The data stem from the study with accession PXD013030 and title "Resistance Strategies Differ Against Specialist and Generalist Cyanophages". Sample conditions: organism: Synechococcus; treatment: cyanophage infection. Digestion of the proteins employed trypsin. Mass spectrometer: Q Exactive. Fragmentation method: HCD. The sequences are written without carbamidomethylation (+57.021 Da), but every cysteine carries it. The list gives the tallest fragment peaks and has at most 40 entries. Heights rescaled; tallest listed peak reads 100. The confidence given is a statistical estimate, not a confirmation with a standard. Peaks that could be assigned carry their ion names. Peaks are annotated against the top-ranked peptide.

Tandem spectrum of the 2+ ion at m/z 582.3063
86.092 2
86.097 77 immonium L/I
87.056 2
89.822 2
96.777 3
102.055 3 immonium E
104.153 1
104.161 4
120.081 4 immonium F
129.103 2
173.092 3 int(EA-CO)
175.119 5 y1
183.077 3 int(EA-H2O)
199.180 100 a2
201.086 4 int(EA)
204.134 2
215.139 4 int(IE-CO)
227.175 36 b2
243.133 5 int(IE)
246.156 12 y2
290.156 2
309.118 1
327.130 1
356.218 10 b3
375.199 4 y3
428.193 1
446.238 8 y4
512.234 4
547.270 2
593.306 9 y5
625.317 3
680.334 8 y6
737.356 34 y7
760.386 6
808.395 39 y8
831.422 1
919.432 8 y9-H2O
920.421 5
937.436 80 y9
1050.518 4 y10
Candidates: {"LIEAGSFAEAR": "confident, 99%"}
Modifications: none; Mass error: -0.2 ppm; Bond coverage: 10 of 10; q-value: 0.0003; Measured neutral mass: 1162.598 Da